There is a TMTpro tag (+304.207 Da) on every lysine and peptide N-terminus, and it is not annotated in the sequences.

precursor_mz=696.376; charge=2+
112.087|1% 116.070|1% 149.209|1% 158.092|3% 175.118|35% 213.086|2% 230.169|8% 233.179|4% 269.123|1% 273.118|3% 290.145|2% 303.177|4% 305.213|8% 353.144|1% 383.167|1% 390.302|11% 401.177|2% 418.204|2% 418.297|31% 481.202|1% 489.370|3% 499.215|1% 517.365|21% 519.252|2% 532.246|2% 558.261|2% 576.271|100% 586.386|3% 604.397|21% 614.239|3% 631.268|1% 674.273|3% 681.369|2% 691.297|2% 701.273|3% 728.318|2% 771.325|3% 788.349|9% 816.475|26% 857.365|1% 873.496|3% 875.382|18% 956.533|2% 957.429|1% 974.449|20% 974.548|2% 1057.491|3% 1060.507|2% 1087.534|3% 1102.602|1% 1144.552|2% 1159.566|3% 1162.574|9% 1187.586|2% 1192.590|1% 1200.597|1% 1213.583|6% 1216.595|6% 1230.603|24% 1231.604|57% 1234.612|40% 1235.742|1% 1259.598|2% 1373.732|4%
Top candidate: LVSPDGTQDR
Confidence: near certain
Mods: only the fixed ones; Molecular formula: C52[13C]7H99N15[15N]2O21; Intensity explained: 64%; Cleavages seen: 9 of 9; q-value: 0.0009; Order taken from the database: none
What each peak is:
m/z 576.271: y5
m/z 175.118: y1
m/z 418.297: b1
m/z 816.475: b5
m/z 517.365: b2
m/z 604.397: b3
m/z 974.449: y9
m/z 875.382: y8
m/z 390.302: a1
m/z 788.349: y7
m/z 305.213: intact tag
m/z 273.118: y2-NH3
m/z 771.325: y7-NH3
m/z 873.496: b6
m/z 158.092: y1-NH3
m/z 614.239: internal PDGTQD
m/z 586.386: b3-H2O
m/z 674.273: y6-NH3
m/z 489.370: a2
m/z 974.548: b7
m/z 401.177: y3-NH3
m/z 213.086: internal PD
m/z 558.261: y5-H2O
m/z 290.145: y2
m/z 418.204: y3
m/z 956.533: b7-H2O
m/z 691.297: y6
m/z 519.252: y4
m/z 1200.597: b9-NH3
m/z 499.215: internal PDGTQ
m/z 1102.602: b8
m/z 857.365: y8-H2O
m/z 112.087: imm R-NH3
m/z 957.429: y9-NH3

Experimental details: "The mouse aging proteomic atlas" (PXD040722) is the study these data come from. The sample originates from Mus musculus. Sample conditions: strain: C57BL/6J; genotype: wild type; mixed in run: ages 6, 15, 24 and 30 months. The digesting enzyme was trypsin. What were the spectra measured on? Orbitrap Fusion Lumos.